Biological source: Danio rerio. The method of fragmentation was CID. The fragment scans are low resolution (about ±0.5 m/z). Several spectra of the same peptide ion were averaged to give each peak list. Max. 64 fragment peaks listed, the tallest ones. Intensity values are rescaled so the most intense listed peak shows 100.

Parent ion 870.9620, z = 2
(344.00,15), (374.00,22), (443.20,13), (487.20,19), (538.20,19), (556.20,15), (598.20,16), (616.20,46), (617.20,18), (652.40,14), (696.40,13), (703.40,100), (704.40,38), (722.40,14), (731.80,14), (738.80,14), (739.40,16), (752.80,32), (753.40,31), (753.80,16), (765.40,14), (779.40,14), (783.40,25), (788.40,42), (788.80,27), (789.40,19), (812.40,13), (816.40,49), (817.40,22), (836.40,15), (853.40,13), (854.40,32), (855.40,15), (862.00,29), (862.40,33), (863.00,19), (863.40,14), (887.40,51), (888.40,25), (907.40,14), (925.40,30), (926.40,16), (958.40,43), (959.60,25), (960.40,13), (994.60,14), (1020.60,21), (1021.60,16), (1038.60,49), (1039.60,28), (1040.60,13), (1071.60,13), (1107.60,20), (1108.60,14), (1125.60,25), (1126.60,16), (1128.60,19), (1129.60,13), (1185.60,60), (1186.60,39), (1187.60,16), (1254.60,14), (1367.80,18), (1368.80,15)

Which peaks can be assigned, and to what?
374.00 = y3 +HAF, 487.20 = y4 +L, 616.20 = y5 +E, 703.40 = y6 +S, 816.40 = y7 +L, 887.40 = y8 +A, 958.40 = y9 +A, 1071.60 = y10 +L, 1128.60 = y11 +G, 1185.60 = y12 +G, 344.00 = b3 +IDD, 556.20 = b5 +LV, 783.40 = b8 +GGL, 854.40 = b9 +A, 925.40 = b10 +A, 1038.60 = b11 +L, 1125.60 = b12 +S, 1254.60 = b13 +E, 1367.80 = b14 +L, 752.80 = b15++ +H, 788.40 = b16++ +A, 538.20 = b5-H2O, 765.40 = b8-H2O, 836.40 = b9-H2O, 907.40 = b10-H2O, 1020.60 = b11-H2O, 1107.60 = b12-H2O, 862.40 = prec-H2O++, 617.20 = y5 isotope, 704.40 = y6 isotope, 817.40 = y7 isotope, 855.40 = b9 isotope, 888.40 = y8 isotope, 926.40 = b10 isotope, 959.60 = y9 isotope, 1021.60 = b11-H2O isotope, 1039.60 = b11 isotope, 1108.60 = b12-H2O isotope, 1126.60 = b12 isotope, 1129.60 = y11 isotope, 1186.60 = y12 isotope, 1368.80 = b14 isotope

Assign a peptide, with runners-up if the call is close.
IDDLVGGLAALSELHAF 0.99

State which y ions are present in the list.
y3, y4, y5, y6, y7, y8, y9, y10, y11 and y12.

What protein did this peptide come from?
Hemoglobin subunit alpha (hbaa1, Q90487), residues 75 to 91.

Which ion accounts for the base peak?
m/z 703.40 represents y6, namely the last 6 residues (SELHAF), charge 1+.

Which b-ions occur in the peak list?
b3, b5, b8, b9, b10, b11, b12, b13, b14, b15 and b16.